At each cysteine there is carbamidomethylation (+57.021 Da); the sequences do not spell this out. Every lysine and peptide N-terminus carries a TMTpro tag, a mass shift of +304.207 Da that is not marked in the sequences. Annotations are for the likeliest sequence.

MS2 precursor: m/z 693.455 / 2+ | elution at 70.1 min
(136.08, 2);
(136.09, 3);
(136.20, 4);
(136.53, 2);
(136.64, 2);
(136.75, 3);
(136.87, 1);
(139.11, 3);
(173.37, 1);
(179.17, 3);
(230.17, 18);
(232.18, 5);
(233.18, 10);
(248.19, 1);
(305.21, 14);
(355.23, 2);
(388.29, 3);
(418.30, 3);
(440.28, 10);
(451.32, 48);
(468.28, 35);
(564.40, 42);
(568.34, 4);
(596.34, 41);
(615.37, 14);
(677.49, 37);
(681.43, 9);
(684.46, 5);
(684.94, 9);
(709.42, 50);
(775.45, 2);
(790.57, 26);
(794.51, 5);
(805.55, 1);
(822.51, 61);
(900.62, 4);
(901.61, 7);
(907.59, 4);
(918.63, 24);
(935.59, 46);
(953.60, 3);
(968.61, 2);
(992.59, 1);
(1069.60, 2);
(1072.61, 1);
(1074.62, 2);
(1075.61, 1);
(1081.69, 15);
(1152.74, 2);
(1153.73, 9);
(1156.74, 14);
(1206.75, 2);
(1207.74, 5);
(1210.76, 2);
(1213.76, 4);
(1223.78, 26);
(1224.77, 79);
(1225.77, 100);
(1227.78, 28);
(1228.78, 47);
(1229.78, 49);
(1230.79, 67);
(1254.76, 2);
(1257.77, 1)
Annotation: 136.08 Y immonium; 305.21 tag ion; 355.23 GAIL internal; 418.30 b1; 451.32 y1; 564.40 y2; 677.49 y3; 681.43 a4; 684.94 precursor-NH3 2+; 709.42 b4; 794.51 a5; 805.55 y5; 822.51 b5; 907.59 a6; 935.59 b6; 968.61 y6
Potential peptides:
#1 LYGAILK (very likely, 90%)
Modified residues: only the fixed ones; Formula: C54[13C]14H114N10[15N]4O15; Calculated monoisotopic mass: 1384.8939 Da; Bonds covered: 5 of 6; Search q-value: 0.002; Protein: Choline kinase alpha (Chka, O54804); Protein positions: 143-149; Organism: Mus musculus

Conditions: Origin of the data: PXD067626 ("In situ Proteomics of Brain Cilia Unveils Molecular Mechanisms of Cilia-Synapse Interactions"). Biological source: Mus musculus. Sample details: extract: streptavidin-enriched biotinylated proteins; fraction: fraction 11. The enzyme used for digestion was trypsin. Fragmentation = HCD.